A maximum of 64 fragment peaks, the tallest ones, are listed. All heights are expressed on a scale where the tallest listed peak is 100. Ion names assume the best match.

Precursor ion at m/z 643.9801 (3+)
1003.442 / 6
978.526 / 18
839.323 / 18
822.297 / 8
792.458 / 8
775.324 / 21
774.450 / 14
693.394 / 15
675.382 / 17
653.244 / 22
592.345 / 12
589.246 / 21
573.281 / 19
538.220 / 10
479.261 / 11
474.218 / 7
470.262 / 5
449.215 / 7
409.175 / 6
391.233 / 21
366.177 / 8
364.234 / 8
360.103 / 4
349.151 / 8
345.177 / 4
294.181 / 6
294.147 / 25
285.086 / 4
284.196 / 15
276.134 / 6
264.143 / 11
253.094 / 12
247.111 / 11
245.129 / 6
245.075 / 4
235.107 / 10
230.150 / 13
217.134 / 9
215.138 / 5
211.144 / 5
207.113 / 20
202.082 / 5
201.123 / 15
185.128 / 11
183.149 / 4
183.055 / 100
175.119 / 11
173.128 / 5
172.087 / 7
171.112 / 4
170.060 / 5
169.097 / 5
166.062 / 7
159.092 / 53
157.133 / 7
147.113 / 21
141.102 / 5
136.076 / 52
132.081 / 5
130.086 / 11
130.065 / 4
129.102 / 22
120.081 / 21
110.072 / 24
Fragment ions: y1 +K (147.113), y2 +M(+15.99) (294.147), y3 +D (409.175), y4 +E (538.220), y5 +D (653.244), y6 +W (839.323), b3 +LLH (364.234), b4 +D (479.261), b5 +L (592.345), b6 +T (693.394), b7 +V (792.458), b9 +AD (978.526), y1-H2O (129.102), y1-NH3 (130.086), y2-CH4SO (230.150), y3-CH4SO (345.177), y4-CH4SO (474.218), y5-CH4SO (589.246), y6-CH4SO (775.324), y6-NH3 (822.297), y8-CH4SO (1003.442), b6-H2O (675.382), b7-H2O (774.450), int. DED (360.103), int. LHD (366.177), imm(H) (110.072), imm(W) (159.092)
Peptide: LLHDLTVADLWDEDM(+15.99)K
How sure: 99%
Modified residues: oxidation on M15 | Chemical formula: C85H132N20O29S | Mass error: -0.3 ppm | Cleavages seen: 12 of 15 | Precursor neutral mass: 1928.918 Da

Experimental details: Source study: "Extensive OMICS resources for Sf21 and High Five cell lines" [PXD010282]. Species in the dataset: Spodoptera frugiperda and Trichoplusia ni. The sample: strain: Sf21; material: cells; extract: tryptic peptides, high pH reversed-phase prefractionated; method: MaxQuant Andromeda peak list, HCD FTMS. The protein sample was treated with trypsin for digestion. Fragments with a clear isotope pattern were recalculated as singly charged ions.